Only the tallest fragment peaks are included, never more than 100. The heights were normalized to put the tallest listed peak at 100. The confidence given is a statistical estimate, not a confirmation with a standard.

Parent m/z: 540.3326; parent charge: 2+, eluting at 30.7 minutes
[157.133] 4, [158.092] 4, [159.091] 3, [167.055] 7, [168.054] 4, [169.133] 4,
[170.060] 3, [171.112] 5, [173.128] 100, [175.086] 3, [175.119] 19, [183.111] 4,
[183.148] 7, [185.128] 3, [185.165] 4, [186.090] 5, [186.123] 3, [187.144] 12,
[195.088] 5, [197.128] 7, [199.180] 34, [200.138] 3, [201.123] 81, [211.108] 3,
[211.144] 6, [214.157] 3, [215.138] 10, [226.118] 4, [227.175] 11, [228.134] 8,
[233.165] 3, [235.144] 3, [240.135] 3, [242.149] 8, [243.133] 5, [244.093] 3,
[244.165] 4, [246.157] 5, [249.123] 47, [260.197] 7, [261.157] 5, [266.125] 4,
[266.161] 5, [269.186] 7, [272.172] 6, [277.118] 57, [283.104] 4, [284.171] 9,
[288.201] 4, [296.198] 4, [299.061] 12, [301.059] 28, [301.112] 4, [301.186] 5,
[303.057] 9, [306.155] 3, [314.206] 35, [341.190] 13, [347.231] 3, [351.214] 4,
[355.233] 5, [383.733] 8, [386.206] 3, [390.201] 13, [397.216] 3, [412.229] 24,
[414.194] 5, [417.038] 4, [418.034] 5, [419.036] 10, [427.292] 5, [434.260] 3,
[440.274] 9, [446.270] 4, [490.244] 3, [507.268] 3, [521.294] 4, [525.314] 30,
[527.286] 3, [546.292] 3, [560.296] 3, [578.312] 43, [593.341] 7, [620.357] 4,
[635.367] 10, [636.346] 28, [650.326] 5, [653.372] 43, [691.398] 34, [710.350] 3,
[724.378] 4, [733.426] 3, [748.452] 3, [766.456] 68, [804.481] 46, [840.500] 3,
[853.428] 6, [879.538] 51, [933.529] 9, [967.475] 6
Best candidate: SLLLQIAGHK
Match confidence: 99%
Modifications: none
Formula: C49H86N14O13
Calculated monoisotopic mass: 1078.6499 Da
Cleavages seen: 7 of 9
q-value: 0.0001
Neutral mass: 1078.651 Da
Order not fixed by the main ion series: S1-L2, H9-K10
Labelled peaks:
284.171 → y2
341.190 → y3
412.229 → y4
525.314 → y5
653.372 → y6
766.456 → y7
383.733 → y7(2+)
879.538 → y8
440.274 → y8(2+)
201.123 → b2
314.206 → b3
427.292 → b4
266.161 → y2-H2O
636.346 → y6-NH3
183.111 → b2-H2O
296.198 → b3-H2O
173.128 → a2
157.133 → int(IA-CO)
185.128 → int(IA)
195.088 → int(GH)
199.180 → int(LL-CO)
214.157 → int(LQ-CO)
227.175 → int(LL)
242.149 → int(LQ)
266.125 → int(AGH)
355.233 → int(LLQ)
Probable second peptide in the scan: FELIGSSSIK (2+), giving y2 260.197, b2 277.118, y3 347.231, b3 390.201, y4 434.260, y5 521.294, y6 578.312, y7 691.398, y8 804.481, y9 933.529

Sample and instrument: Sample origin: Nicotiana benthamiana. Experimental condition: material: leaf; treatment: biotin labelling; time: 2 h; extract: streptavidin enrichment of biotinylated proteins. Proteolysis: trypsin. MS2 spectra: HCD, acquired on Q Exactive.